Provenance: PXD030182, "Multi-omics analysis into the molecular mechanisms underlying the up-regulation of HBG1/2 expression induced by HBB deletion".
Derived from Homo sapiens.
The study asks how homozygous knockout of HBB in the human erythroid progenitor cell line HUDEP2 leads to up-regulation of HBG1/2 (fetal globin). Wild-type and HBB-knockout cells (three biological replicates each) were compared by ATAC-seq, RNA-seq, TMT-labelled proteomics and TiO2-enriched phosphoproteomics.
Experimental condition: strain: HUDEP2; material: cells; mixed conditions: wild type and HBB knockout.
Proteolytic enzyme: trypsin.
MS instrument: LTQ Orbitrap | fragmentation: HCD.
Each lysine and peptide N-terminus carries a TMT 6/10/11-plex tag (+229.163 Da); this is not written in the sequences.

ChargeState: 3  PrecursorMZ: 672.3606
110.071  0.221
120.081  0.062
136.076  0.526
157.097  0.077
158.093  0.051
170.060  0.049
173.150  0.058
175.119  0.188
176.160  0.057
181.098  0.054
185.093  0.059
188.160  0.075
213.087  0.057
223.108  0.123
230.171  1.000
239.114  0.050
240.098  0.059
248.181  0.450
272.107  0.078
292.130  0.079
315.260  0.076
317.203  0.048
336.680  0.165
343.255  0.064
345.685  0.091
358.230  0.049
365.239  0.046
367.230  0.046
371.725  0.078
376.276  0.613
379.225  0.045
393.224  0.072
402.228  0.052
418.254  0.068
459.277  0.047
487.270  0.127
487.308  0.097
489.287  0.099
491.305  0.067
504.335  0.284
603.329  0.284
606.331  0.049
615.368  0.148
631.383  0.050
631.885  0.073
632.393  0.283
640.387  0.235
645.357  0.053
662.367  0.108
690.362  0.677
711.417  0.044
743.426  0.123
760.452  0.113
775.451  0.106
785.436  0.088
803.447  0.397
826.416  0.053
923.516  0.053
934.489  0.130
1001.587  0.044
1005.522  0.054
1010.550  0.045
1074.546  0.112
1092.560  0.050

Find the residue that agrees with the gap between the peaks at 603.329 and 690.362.
They sit 87.033 apart, and that matches serine (S) (residue mass 87.032).

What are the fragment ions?
y1 +K at 376.276, y2 +Q at 504.335, y3 +Q at 632.393, y4 +Q at 760.452, y5 +Y at 923.516, y6 +S at 1010.550, b1 +S at 317.203, b2 +T at 418.254, b3 +A at 489.287, b4 +N at 603.329, b5 +S at 690.362, b6 +I at 803.447, b7 +M at 934.489, b8 +A at 1005.522, b9 +S at 1092.560, y2-NH3 at 487.308, y3-NH3 at 615.368, y4-NH3 at 743.426, b6-H2O at 785.436, b9-H2O at 1074.546, a5 at 662.367, a6 at 775.451, int YQ at 292.130, immonium Y at 136.076, whole tag at 230.171

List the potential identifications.
STANSIMASYQQQK
Certainty: very high

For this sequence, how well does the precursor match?
Using the theoretical m/z of 672.3592, one obtains an error of +2.0 ppm.

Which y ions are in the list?
y1, y2, y3, y4, y5 and y6.

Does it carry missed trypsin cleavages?
It has none.

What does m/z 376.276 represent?
The ion observed at m/z 376.276 is y1. It represents the last residue (K), charge 1+.